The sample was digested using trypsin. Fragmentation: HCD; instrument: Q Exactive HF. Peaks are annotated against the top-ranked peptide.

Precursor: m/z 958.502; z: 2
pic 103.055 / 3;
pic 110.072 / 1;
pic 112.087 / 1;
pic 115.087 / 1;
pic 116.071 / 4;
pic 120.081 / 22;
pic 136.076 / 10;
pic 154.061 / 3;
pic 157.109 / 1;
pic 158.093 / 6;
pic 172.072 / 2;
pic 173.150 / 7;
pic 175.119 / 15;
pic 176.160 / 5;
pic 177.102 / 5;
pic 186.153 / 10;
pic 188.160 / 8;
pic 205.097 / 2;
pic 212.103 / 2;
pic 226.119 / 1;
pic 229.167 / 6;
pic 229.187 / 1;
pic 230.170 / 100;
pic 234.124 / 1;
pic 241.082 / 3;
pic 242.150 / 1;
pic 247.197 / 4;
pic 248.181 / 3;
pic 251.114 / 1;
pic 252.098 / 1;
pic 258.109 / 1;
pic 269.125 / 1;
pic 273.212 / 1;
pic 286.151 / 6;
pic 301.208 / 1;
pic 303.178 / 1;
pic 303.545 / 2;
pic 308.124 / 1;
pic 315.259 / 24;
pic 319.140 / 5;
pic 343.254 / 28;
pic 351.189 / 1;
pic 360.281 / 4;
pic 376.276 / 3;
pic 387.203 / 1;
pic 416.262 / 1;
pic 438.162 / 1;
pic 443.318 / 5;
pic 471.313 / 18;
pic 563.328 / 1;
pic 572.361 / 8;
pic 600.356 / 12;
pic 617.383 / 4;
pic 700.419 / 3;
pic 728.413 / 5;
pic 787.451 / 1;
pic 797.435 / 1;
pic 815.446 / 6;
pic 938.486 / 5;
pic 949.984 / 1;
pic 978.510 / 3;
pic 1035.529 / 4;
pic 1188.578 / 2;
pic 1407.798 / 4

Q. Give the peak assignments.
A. {"112.087": "imm(R-NH3)", "120.081": "imm(F)", "136.076": "imm(Y)", "157.109": "y1-H2O", "158.093": "y1-NH3", "172.072": "internal-GN", "175.119": "y1", "177.102": "internal-GF-CO", "205.097": "internal-GF", "230.170": "cleaved tag", "242.150": "internal-IQ", "258.109": "internal-QE", "286.151": "y2-NH3", "303.178": "y2", "308.124": "internal-SYG", "315.259": "a1", "319.140": "internal-FGN", "343.254": "b1", "416.262": "y3", "443.318": "a2", "471.313": "b2", "563.328": "y4", "572.361": "a3", "600.356": "b3", "700.419": "a4", "728.413": "b4", "787.451": "a5", "797.435": "b5-H2O", "815.446": "b5", "938.486": "y8", "949.984": "parent-NH3++", "978.510": "b6", "1035.529": "b7", "1188.578": "y10"}

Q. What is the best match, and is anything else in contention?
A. [TMT6plex]-LQEQSYGFGNFIQR
Match probability: 99%
Alternatives: -

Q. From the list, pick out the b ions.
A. b1, b2, b3, b4, b5, b6 and b7.

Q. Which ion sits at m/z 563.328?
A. The peak at m/z 563.328 is assigned to y4, which represents the last 4 residues (FIQR), charge 1+.

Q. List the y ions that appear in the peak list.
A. y1, y2, y3, y4, y8 and y10.

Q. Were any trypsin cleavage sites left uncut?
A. No missed cleavages.